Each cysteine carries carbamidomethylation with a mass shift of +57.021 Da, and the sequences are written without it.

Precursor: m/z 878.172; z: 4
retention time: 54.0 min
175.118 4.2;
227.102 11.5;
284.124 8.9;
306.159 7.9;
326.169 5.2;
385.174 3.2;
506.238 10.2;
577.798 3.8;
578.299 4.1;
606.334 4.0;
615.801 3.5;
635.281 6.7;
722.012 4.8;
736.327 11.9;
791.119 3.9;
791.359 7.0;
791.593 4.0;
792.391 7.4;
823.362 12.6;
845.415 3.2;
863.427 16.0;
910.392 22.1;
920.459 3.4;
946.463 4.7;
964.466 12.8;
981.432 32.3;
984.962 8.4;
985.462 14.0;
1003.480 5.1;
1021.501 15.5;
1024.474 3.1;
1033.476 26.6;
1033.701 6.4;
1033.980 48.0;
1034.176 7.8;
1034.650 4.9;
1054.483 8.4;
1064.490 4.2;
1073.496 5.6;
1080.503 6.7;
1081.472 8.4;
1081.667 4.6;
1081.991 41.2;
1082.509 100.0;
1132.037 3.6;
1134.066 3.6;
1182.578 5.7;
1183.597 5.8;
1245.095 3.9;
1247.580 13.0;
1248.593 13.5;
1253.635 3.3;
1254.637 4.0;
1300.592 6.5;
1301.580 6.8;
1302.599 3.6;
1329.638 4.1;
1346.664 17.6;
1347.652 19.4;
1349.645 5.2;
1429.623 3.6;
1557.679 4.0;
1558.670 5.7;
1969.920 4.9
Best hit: KTQTTTMATGPEVPPPWKQ(+0.98)EGYVASSTEAEMR, 95%
Mods: deamidation on Q19; Chemical formula: C151H237N39O53S2; Share of listed intensity explained: 68%; Backbone bonds with an ion: 21 of 31; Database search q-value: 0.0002; Protein match: Titin (Ttn, A2ASS6); Position in protein: 328-359; Species: Mus musculus; Observed mass: 3508.659 Da
Explained peaks:
ion	m/z
y1	175.118
int PE	227.102
int GPE	284.124
y2	306.159
int PEV	326.169
int TGPE	385.174
y4	506.238
y5	635.281
y19+++	722.012
y6	736.327
b7	792.391
y7	823.362
b8-H2O	845.415
b8	863.427
y8	910.392
b9-H2O	946.463
b9	964.466
y9	981.432
y17++	985.462
b10-H2O	1003.480
b10	1021.501
y18++	1033.980
y19-H2O++	1073.496
y10	1080.503
y19++	1082.509
y20++	1132.037
b21++	1134.066
y22++	1245.095
b12	1247.580
b12 isotope	1248.593
y12	1300.592
b13-NH3	1329.638
b13	1346.664
y13	1429.623
y14	1558.670
y17	1969.920

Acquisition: The biological source of the sample is Mus musculus. Sample details: material: tibialis anterior muscle (pooled); extract: diGly (K-ε-GG) ubiquitin remnant peptide enrichment. enzyme=trypsin. These are HCD spectra acquired on Orbitrap Fusion Lumos.